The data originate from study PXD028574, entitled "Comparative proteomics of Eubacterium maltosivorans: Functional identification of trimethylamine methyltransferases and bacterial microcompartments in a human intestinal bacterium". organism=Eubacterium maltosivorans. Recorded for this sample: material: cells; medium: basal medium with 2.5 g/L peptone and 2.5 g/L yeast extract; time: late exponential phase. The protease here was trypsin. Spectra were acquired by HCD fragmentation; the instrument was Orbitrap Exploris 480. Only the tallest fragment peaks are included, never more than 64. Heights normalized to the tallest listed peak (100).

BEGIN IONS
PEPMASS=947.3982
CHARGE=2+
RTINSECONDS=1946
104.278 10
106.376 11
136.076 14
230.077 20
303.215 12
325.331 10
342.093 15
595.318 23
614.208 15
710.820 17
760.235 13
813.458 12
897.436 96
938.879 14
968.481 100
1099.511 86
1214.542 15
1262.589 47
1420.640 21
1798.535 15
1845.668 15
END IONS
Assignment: DNEDGTYMAGSSAYEKR [0.99]
Modified residues: none
Elemental formula: C77H116N22O32S
Calculated monoisotopic mass: 1892.7847 Da
Precursor mass error: -1.5 ppm
Explained intensity: 82%
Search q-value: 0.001
Protein match: Pyruvate:ferredoxin oxidoreductase (nifJ, A0A4P9C5U9)
Protein positions: 661-677
Species: Eubacterium maltosivorans
Neutral mass: 1892.782 Da
Peptide ends: one end was not made by the enzyme
Stretches of unproven order: D1-N2, E3-D4, G5-T6, G10-A13, Y14-E15, K16-R17
Annotation: 136.076 [imm(Y)], 230.077 [b(2)], 303.215 [y(2)], 342.093 [b(3)-17], 595.318 [y(4)], 614.208 [b(6)-18], 710.820 [y(13)(2+)], 897.436 [y(8)], 938.879 [prec-17(2+)], 968.481 [y(9)], 1099.511 [y(10)], 1262.589 [y(11)], 1420.640 [y(13)]